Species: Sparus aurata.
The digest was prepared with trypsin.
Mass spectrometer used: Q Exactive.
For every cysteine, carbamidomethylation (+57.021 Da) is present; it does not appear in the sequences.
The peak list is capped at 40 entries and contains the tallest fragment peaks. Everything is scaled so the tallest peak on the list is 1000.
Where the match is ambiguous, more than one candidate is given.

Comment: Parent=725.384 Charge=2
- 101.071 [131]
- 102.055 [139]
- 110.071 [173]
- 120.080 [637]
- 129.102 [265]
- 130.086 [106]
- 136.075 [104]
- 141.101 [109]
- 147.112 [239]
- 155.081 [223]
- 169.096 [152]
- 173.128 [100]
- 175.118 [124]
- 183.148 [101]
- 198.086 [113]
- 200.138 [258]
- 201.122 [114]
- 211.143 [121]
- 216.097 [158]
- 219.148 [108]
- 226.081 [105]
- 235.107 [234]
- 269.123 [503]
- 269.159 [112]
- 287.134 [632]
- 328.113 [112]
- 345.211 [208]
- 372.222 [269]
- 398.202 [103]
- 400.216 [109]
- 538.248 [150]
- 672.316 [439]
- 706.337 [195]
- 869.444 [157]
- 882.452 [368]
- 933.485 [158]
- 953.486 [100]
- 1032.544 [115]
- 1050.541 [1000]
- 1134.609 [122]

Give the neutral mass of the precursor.
From (m/z − 1.00728) × 2 we get 1448.753 Da.

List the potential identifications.
#1 ATNIPAPLPDDPTK	0.99

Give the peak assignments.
[(129.102, "y1-H2O"), (130.086, "y1-NH3"), (141.101, "internal PA-CO"), (147.112, "y1"), (155.081, "b2-H2O"), (169.096, "internal PA"), (183.148, "internal IP-CO"), (198.086, "internal TN-H2O"), (211.143, "internal IP"), (216.097, "internal TN"), (269.123, "b3-H2O"), (287.134, "b3"), (328.113, "internal PDD"), (345.211, "y3"), (372.222, "a4"), (400.216, "b4"), (538.248, "internal PLPDD"), (672.316, "y6"), (882.452, "y8"), (953.486, "y9"), (1050.541, "y10")]

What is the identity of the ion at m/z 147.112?
The ion at m/z 147.112 is y1, corresponding to the last residue (K), charge 1+.